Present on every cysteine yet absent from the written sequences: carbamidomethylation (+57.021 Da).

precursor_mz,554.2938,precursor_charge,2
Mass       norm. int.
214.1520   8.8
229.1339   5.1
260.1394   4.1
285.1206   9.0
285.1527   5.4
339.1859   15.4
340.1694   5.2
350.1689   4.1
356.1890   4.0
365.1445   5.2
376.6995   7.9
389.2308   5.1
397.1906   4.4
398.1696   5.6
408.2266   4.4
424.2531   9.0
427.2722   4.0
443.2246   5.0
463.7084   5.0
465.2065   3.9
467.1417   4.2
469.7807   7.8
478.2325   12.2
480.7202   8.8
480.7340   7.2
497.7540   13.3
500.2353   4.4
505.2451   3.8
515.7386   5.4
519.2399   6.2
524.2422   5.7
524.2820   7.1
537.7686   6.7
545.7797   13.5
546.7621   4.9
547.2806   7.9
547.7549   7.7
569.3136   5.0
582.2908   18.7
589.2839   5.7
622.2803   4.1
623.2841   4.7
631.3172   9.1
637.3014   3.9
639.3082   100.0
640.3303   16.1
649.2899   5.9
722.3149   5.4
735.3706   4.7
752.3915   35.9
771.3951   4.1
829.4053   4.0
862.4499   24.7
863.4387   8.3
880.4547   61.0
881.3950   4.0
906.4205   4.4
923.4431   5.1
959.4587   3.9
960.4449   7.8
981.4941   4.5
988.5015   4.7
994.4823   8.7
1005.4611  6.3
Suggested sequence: LNQLGSQGYK
How sure: 0.99
Calculated monoisotopic mass: 1106.5720 Da | Mass error: +0.9 ppm | Share of listed intensity explained: 52% | From protein: SusC-like TonB-dependent receptor (Fjoh_2008, A5FIC5) | Residues: 432-441
Explained peaks: y3-17 350.17; b3 356.19; y7^2+ 376.70; y4-17 478.23; y9^2+ 497.75; precursor-17^2+ 545.78; y5 582.29; y6-17 622.28; y6 639.31; y7-17 735.37; y7 752.39; y8-18 862.45; y8-17 863.44; y8 880.45; y9 994.48

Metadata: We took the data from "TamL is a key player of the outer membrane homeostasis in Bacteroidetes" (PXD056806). The sample was obtained from Flavobacterium johnsoniae. Sample details: medium: CYE medium. Proteins were digested with trypsin. Recorded on timsTOF Pro.